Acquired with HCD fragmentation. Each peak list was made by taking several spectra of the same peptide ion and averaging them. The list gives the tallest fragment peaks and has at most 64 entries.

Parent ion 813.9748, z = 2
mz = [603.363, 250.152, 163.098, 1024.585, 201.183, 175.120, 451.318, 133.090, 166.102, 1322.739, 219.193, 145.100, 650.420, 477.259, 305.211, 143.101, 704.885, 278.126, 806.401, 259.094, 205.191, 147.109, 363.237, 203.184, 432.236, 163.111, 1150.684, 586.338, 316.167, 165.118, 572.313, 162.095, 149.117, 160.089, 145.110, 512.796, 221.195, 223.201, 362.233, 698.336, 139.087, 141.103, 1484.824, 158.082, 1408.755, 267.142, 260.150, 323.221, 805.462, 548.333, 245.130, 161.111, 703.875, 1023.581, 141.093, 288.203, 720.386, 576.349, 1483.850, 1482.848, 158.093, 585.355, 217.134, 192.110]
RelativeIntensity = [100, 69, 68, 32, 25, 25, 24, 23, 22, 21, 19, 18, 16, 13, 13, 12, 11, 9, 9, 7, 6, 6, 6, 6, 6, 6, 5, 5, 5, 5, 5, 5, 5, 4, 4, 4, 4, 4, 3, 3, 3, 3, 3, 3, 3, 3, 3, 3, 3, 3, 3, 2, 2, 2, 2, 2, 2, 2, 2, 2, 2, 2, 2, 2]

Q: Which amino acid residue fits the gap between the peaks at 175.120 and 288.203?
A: Spacing 113.083 -> leucine or isoleucine (L/I), residue mass 113.084.

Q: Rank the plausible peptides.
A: (itraq8)-GDK(itraq8)DPFALR, probability 99%

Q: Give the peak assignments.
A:
y1-NH3: 158.093
y1: 175.120
y2: 288.203
intact tag: 305.211
int(PFA): 316.167
b1: 362.233
b2: 477.259
b4++: 512.796
y5-NH3: 586.338
y5: 603.363
precursor-NH3++: 805.462
b4: 1024.585
y7: 1150.684

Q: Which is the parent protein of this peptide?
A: Glycine--tRNA ligase beta subunit (glyS, P00961), residues 473 to 481.